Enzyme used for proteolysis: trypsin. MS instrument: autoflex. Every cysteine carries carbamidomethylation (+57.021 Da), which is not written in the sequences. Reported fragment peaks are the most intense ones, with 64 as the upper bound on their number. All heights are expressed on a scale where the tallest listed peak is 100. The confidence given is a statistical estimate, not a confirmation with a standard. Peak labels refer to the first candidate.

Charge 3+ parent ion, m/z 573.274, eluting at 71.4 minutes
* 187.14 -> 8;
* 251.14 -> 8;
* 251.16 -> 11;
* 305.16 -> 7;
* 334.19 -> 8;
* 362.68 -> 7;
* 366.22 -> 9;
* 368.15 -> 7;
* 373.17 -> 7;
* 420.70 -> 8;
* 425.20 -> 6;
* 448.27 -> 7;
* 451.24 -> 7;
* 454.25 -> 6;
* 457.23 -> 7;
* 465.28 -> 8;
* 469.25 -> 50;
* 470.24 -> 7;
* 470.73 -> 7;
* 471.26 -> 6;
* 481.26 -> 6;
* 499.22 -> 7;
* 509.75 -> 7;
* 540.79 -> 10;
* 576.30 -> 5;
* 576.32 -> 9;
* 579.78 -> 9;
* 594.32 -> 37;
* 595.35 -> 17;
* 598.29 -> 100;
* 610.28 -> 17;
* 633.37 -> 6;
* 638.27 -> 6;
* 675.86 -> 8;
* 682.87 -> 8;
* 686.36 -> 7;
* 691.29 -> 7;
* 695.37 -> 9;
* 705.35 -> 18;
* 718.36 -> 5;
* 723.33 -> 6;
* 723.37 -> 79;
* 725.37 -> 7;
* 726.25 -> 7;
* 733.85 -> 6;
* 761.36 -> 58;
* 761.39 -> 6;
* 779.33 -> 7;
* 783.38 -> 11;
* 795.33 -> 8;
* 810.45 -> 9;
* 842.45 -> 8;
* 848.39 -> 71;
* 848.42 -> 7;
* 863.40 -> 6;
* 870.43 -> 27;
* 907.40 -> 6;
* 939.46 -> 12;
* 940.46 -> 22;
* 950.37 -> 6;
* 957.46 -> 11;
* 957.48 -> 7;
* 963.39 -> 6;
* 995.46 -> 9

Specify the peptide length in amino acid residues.
13 amino acid residues.

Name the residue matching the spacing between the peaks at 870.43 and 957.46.
They sit 87.03 apart, and that matches serine (S) (residue mass 87.03).

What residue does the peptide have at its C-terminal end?
It is arginine (R).

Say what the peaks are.
  469.25 y3
  598.29 y4
  761.36 y5
  848.39 y6
  995.46 y7
  465.28 b4
  594.32 b5
  723.37 b6
  870.43 b7
  957.46 b8
  305.16 y2-NH3
  451.24 y3-H2O
  334.19 b3-H2O
  576.32 b5-H2O
  705.35 b6-H2O
  939.46 b8-H2O
  470.24 b8-H2O^2+
  695.37 a6

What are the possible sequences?
LHTLEEFSYEFFR [very high]